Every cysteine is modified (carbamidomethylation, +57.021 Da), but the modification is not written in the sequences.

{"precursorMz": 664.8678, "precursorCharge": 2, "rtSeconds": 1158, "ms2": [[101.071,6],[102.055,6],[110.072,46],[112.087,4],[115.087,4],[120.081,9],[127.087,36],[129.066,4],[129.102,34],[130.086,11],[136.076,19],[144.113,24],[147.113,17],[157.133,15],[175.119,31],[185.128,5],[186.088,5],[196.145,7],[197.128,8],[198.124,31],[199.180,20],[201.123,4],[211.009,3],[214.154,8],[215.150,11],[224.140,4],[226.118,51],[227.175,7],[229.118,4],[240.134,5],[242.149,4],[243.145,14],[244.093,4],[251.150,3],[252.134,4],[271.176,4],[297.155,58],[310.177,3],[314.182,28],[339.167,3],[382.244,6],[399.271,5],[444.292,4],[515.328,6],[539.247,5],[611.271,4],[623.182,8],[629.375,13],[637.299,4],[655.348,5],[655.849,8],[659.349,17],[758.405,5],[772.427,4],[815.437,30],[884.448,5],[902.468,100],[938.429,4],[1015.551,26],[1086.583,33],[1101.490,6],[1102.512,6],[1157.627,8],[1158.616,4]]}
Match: [Carbamyl]-KAAISGENAGLVR (95%)
Bond coverage: 9 of 12
Protein: Inter-alpha-trypsin inhibitor heavy chain H1 (ITIH1, P19827)
Protein positions: 125-137
Order not shown by the fragments: G6-E7, G10-V12
What each peak is: 902.468 [y9]; 297.155 [b3-NH3]; 226.118 [b2-NH3]; 1086.583 [y11]; 175.119 [y1]; 815.437 [y8]; 314.182 [b3]; 1015.551 [y10]; 144.113 [a1]; 157.133 [int(AI-CO)]; 243.145 [b2]; 629.375 [y6]; 215.150 [a2]; 1157.627 [y12]; 102.055 [immonium E]; 101.071 [int(AG-CO)]; 515.328 [y5]; 185.128 [int(AI)]; 186.088 [int(NA)]; 444.292 [y4]; 201.123 [int(IS)]; 242.149 [int(AGL)]; 112.087 [immonium R-NH3]; 244.093 [int(EN)]; 129.066 [int(AG)]

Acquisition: The material is from Homo sapiens. Experimental condition: material: lung tissue; clinical group: lung squamous cell carcinoma tumor; method: label-free LC-MS/MS, Q Exactive, basic reversed-phase fractionation; fraction: bRPLC fraction 06. The digesting enzyme was trypsin. Precursors were fragmented using HCD.